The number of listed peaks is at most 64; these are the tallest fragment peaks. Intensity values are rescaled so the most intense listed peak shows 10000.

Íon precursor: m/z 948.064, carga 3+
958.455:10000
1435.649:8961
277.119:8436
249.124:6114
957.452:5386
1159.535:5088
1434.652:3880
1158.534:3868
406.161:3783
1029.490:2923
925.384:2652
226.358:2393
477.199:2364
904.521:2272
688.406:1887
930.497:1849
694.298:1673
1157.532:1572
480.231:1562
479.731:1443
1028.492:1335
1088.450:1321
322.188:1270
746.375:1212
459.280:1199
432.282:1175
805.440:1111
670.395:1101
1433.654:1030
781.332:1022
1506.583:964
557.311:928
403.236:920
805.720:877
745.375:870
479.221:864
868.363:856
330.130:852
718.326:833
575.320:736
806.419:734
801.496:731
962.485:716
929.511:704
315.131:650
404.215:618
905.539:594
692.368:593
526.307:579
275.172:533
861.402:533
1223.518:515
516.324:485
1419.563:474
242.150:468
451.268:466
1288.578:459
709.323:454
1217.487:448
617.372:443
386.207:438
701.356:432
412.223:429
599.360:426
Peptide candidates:
1. SSASVSGSPSDGGFISSDEYGSSPC(+57.02)DFR (90%)
Modifications: carbamidomethylation on C25; Formula: C117H172N32O49S; Share of listed intensity explained: 10%; Protein's organism: Homo sapiens; Order not fixed by the main ion series: S1-F14, S16-D18, P24-D26, F27-R28
Ions assigned:
958.455:10000 <n/a>
1435.649:8961 <n/a>
277.119:8436 <n/a>
249.124:6114 <n/a>
957.452:5386 <n/a>
1159.535:5088 <n/a>
1434.652:3880 <n/a>
1158.534:3868 <n/a>
406.161:3783 <n/a>
1029.490:2923 <n/a>
925.384:2652 <y8>
226.358:2393 <n/a>
477.199:2364 <n/a>
904.521:2272 <n/a>
688.406:1887 <n/a>
930.497:1849 <n/a>
694.298:1673 <y5>
1157.532:1572 <n/a>
480.231:1562 <n/a>
479.731:1443 <n/a>
1028.492:1335 <n/a>
1088.450:1321 <y9>
322.188:1270 <y2>
746.375:1212 <n/a>
459.280:1199 <n/a>
432.282:1175 <n/a>
805.440:1111 <n/a>
670.395:1101 <n/a>
1433.654:1030 <n/a>
781.332:1022 <y6>
1506.583:964 <y13>
557.311:928 <n/a>
403.236:920 <n/a>
805.720:877 <n/a>
745.375:870 <n/a>
479.221:864 <n/a>
868.363:856 <y7>
330.130:852 <n/a>
718.326:833 <n/a>
575.320:736 <n/a>
806.419:734 <n/a>
801.496:731 <n/a>
962.485:716 <n/a>
929.511:704 <n/a>
315.131:650 <b4-18>
404.215:618 <n/a>
905.539:594 <n/a>
692.368:593 <n/a>
526.307:579 <n/a>
275.172:533 <n/a>
861.402:533 <n/a>
1223.518:515 <b14>
516.324:485 <n/a>
1419.563:474 <n/a>
242.150:468 <n/a>
451.268:466 <n/a>
1288.578:459 <n/a>
709.323:454 <n/a>
1217.487:448 <y10>
617.372:443 <n/a>
386.207:438 <n/a>
701.356:432 <n/a>
412.223:429 <n/a>
599.360:426 <n/a>

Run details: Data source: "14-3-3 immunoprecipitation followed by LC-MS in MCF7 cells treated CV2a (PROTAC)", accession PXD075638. This sample is of Homo sapiens origin. Conditions of this sample: strain: MCF7; material: cells; extract: pan-14-3-3 immunoprecipitation. Peptides were produced with trypsin as the protease. Acquired on Orbitrap Exploris 480 with HCD.